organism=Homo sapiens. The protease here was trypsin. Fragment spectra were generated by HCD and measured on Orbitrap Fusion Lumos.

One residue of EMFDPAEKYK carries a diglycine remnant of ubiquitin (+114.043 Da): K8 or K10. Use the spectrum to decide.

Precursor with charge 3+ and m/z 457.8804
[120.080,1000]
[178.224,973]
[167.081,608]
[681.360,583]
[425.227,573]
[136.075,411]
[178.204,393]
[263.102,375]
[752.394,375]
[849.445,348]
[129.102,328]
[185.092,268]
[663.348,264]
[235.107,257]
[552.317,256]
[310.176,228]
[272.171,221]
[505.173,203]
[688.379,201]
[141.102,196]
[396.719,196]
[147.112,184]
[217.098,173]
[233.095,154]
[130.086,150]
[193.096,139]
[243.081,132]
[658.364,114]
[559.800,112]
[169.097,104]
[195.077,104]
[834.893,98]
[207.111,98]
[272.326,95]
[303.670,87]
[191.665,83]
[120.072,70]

Localization to K8 is in line with y1 at 147.112 and y2 at 310.176; localization to K10 is not. Result: site K8, EMFDPAEK(gg)YK.

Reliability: 99%
Peak identities: 120.08 (imm. F), 129.10 (y1-H2O), 130.09 (y1-NH3), 136.08 (imm. Y), 141.10 (PA-CO internal), 147.11 (y1), 169.10 (PA internal), 233.10 (a2), 235.11 (FD-CO internal), 243.08 (b2-H2O), 263.10 (FD internal), 310.18 (y2), 425.23 (y6²⁺), 505.17 (b4-H2O), 552.32 (y3), 663.35 (y4-H2O), 681.36 (y4), 752.39 (y5), 849.45 (y6)